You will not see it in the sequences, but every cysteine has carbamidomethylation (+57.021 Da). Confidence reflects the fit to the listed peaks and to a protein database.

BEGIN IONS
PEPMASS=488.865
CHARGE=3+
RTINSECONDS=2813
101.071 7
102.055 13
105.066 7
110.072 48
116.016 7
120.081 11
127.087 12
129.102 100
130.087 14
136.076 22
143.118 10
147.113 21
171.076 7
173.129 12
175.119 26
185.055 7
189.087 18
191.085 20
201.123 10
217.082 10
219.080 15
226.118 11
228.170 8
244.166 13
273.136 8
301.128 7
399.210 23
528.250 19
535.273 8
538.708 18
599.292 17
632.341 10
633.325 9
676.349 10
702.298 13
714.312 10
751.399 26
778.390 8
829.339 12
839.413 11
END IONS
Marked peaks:
mz,ion
175.119,y1 +R
399.210,y3 +SH
528.250,y4 +E
599.292,y5 +A
714.312,y6 +D
829.339,y7 +D
538.708,y9^2 +SC
219.080,b2 +M[+15.9949]A
191.085,a2
102.055,Imm-E
110.072,Imm-H
Plausible peptides:
* M[+15.9949]AGLSCDDAESHR, 99%
Explained intensity: 34%; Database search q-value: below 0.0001; Protein: Thioredoxin domain-containing protein (NEMVEDRAFT_v1g234225, A7RMT9); Organism: Nematostella vectensis; Neutral mass: 1463.573 Da

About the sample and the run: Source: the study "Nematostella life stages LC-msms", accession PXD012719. The origin of the sample is Nematostella vectensis. The peptides come from proteins digested with trypsin. The spectra come from Q Exactive, and fragmentation was by HCD.